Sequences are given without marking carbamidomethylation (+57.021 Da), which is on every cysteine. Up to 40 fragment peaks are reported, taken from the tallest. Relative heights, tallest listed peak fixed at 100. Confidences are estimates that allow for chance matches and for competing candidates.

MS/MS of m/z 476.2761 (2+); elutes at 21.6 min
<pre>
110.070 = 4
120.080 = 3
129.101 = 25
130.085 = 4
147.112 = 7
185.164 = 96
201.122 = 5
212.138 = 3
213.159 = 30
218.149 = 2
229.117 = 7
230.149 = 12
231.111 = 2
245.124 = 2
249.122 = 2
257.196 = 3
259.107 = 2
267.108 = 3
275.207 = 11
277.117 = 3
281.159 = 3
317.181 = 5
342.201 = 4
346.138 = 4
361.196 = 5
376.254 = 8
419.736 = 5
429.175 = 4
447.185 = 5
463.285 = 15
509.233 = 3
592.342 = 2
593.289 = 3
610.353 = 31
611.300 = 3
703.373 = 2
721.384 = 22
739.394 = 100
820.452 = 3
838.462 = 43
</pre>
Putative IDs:
- IVEFSTKK	confident
Molecular formula: C44H74N10O13
Mass error: -6.3 ppm
Bond coverage: 7 of 7
From protein: Beta-lactamase (Fjoh_4697, A5FAS8)
Order taken from the database: none
What each peak is: 147.112 [y1] | 275.207 [y2] | 376.254 [y3] | 463.285 [y4] | 610.353 [y5] | 739.394 [y6] | 838.462 [y7] | 419.736 [y7(2+)] | 213.159 [b2] | 342.201 [b3] | 129.101 [y1-H2O] | 130.085 [y1-NH3] | 257.196 [y2-H2O] | 592.342 [y5-H2O] | 721.384 [y6-H2O] | 361.196 [y6-H2O(2+)] | 820.452 [y7-H2O] | 185.164 [a2] | 201.122 [internal VE-CO] | 212.138 [internal TK-H2O] | 229.117 [internal VE] | 230.149 [internal TK] | 249.122 [internal EF-CO] | 259.107 [internal EF-H2O] | 277.117 [internal EF] | 317.181 [internal STK] | 120.080 [F immonium]

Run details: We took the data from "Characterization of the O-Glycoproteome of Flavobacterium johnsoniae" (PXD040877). The origin of the sample is Flavobacterium johnsoniae UW101. Conditions of this sample: strain: UW101; material: soluble fraction; extract: SDS-PAGE gel bands, trypsin digest. Digestion enzyme: trypsin. Acquisition instrument: Orbitrap Fusion Lumos.